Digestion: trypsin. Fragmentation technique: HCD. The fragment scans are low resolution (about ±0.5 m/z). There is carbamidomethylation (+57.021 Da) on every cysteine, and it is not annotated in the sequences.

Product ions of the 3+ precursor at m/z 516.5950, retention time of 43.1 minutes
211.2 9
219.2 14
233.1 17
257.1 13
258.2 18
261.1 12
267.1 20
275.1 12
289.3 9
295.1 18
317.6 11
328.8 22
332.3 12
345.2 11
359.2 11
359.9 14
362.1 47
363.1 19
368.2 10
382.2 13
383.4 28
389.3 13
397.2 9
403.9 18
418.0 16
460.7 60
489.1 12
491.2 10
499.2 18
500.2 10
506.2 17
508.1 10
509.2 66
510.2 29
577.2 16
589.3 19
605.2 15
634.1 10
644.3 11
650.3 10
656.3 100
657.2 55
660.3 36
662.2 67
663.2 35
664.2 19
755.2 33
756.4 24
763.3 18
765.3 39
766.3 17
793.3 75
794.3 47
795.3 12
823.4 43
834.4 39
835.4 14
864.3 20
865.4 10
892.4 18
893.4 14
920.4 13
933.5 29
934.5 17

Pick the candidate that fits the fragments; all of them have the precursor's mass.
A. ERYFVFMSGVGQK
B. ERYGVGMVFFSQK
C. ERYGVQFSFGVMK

B, sequence ERYGVGMVFFSQK. Series b and y, matched ions: 2 for A, 12 for B and 2 for C.

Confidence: 99%
Peak labels:
275.1  y(2)
362.1  y(3)
397.2  b(7)^2+
489.1  b(4)-NH3
491.2  y(4)-H2O
506.2  b(4)
509.2  y(4)
510.2  y(4) isotope
605.2  b(5)
656.3  y(5)
657.2  y(5) isotope
662.2  b(6)
663.2  b(6) isotope
755.2  y(6)
793.3  b(7)
794.3  b(7) isotope
892.4  b(8)